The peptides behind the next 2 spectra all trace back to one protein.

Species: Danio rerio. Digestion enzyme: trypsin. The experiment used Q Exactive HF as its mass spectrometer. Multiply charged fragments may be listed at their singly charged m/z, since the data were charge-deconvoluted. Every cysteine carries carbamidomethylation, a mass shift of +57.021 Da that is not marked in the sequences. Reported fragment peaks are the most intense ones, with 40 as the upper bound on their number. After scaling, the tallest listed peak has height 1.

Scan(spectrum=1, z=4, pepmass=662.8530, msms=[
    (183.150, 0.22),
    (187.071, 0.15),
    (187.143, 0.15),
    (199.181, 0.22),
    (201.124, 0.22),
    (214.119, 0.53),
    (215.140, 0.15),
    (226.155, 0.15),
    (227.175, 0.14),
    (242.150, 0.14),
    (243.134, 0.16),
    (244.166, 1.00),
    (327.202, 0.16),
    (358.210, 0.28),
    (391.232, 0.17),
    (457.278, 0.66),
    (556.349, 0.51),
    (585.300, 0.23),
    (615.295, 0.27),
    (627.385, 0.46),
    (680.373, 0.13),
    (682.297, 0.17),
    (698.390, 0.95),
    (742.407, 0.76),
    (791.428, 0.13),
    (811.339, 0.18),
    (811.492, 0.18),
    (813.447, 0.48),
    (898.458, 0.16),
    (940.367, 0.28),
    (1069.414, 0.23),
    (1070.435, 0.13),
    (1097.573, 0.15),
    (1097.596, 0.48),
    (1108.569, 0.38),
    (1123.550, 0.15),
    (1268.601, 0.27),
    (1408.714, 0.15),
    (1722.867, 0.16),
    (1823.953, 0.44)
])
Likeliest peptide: VNIQCPIECLRPELLADAVVNPK (99%)
Ions assigned:
  244.166 y2 +PK
  358.210 y3 +N
  457.278 y4 +V
  556.349 y5 +V
  627.385 y6 +A
  742.407 y7 +D
  813.447 y8 +A
  1823.953 y16
  1097.573 y19++ +CPI
  214.119 b2 +VN
  327.202 b3 +I
  615.295 b5 +QC
  1722.867 b14
  226.155 y2-H2O
  187.071 int(AD)
  199.181 int(LL-CO)
  215.140 int(IE-CO)
  227.175 int(LL)
  242.150 int(IQ)
  243.134 int(IE)

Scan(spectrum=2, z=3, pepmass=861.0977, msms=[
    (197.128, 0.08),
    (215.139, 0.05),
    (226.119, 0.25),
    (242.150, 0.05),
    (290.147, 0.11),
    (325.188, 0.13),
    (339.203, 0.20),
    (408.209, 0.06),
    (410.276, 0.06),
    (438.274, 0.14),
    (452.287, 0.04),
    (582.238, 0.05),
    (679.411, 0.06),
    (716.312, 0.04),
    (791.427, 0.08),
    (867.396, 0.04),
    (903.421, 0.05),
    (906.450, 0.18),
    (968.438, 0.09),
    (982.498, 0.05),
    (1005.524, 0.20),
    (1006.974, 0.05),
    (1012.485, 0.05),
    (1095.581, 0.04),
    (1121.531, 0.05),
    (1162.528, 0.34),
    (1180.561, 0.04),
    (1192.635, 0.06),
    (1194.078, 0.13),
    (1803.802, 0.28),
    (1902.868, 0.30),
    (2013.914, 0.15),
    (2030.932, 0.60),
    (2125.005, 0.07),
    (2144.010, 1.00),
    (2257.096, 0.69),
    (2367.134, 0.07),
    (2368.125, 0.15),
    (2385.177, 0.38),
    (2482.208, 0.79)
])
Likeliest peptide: VPQIIQVSERPGDGHTFGFPEDR (99%)
Ions assigned:
  290.147 y2 +DR
  867.396 y7
  968.438 y8 +T
  1162.528 y10 +GH
  716.312 y13++ +PGD
  1803.802 y16 +SER
  1902.868 y17 +V
  2030.932 y18 +Q
  2144.010 y19 +I
  2257.096 y20 +I
  2385.177 y21 +Q
  2482.208 y22 +P
  197.128 b2 +VP
  325.188 b3 +Q
  438.274 b4 +I
  679.411 b6 +IQ
  2013.914 y18-NH3
  1006.974 y18-H2O++
  2367.134 y21-H2O
  2368.125 y21-NH3
  410.276 a4
  226.119 int(PQ)
  242.150 int(QI)
  339.203 int(PQI)
  452.287 int(PQII)

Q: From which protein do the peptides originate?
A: Fibronectin (fn1b, A2CEW3).